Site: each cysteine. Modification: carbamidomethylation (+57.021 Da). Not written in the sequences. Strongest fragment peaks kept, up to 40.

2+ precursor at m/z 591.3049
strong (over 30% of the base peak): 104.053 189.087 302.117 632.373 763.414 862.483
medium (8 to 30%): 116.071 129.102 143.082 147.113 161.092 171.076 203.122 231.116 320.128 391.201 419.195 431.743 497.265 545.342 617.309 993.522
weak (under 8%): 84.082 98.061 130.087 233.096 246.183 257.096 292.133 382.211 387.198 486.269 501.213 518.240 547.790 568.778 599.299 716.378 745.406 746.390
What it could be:
- STMVMSGNKVK (confident, 99%)
Modified residues: none; Elemental formula: C48H88N14O16S2; Theoretical neutral mass: 1180.5944 Da; Backbone bonds with an ion: 8 of 10; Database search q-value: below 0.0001; Protein match: Glyceraldehyde-3-phosphate dehydrogenase 2 (gapA2, P64180); Position in protein: 296-306; Species: Staphylococcus aureus; Order not fixed by the main ion series: G7-K9
Annotation: 84.08 [immonium K-NH3], 104.05 [immonium M], 129.10 [y1-H2O], 130.09 [y1-NH3], 147.11 [y1], 161.09 [a2], 171.08 [b2-H2O], 189.09 [b2], 203.12 [MV-CO internal], 231.12 [MV internal], 233.10 [TM internal], 246.18 [y2], 292.13 [a3], 302.12 [b3-H2O], 320.13 [b3], 382.21 [y7²⁺], 387.20 [SGNK internal], 391.20 [a4], 419.20 [b4], 431.74 [y8²⁺], 497.27 [y9²⁺], 545.34 [y5], 547.79 [y10²⁺], 632.37 [y6], 745.41 [y7-H2O], 746.39 [y7-NH3], 763.41 [y7], 862.48 [y8], 993.52 [y9]

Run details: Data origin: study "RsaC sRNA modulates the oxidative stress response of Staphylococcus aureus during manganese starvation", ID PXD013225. The analysed material came from Staphylococcus aureus. The sample was digested using trypsin.